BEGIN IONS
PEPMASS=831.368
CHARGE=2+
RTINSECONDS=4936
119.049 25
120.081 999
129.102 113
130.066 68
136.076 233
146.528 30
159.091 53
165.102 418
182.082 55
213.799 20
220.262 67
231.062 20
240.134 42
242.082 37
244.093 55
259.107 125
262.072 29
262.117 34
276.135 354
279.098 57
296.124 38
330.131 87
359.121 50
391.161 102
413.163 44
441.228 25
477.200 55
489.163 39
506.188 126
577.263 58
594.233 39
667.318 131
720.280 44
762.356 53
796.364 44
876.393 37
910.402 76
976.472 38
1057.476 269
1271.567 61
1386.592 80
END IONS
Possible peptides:
1. FQDDVFNEKGWNY (prob. 0.99)
Modified residues: none; Chemical formula: C77H100N18O24; Calculated monoisotopic mass: 1660.7158 Da; Intensity explained: 73%; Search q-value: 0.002; Source protein: Nicotinamide phosphoribosyltransferase (NAMPT, P43490); Location: 91-103; Measured neutral mass: 1660.721 Da; Residues the ladder does not order: F1-Q2, K9-W11
Annotated peaks:
imm(F): 120.081
b2: 276.135
y8: 1057.476
imm(Y): 136.076
y5: 667.318
b4: 506.188
b2-NH3: 259.107
b3: 391.161
DDV internal: 330.131
y11: 1386.592
y7: 910.402
y10: 1271.567
y2-NH3: 279.098
y1: 182.082
DDVF internal: 477.200
QD internal: 244.093
imm(W): 159.091
QDD internal: 359.121
y6: 796.364
b4-NH3: 489.163
y2: 296.124
FN internal: 262.117
DD internal: 231.062

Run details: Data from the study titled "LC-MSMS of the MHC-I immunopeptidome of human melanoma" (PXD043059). Species: Homo sapiens. The study maps the MHC class I immunopeptidome of human melanoma to identify tumor antigens for immunotherapy. HLA class I-bound peptides were immunopurified and sequenced by LC-MS/MS, and the peptides were identified against sample-specific databases built from RNA-sequencing. The deposited runs come from several melanoma samples (cell lines or tumor tissues), each injected once or twice, with no treatment groups. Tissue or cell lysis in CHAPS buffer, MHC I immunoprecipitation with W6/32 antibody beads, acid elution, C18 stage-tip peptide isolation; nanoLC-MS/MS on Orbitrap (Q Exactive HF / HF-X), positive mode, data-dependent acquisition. Sample details: extract: MHC class I immunoprecipitated peptides. These peptides were analyzed without prior protease digestion.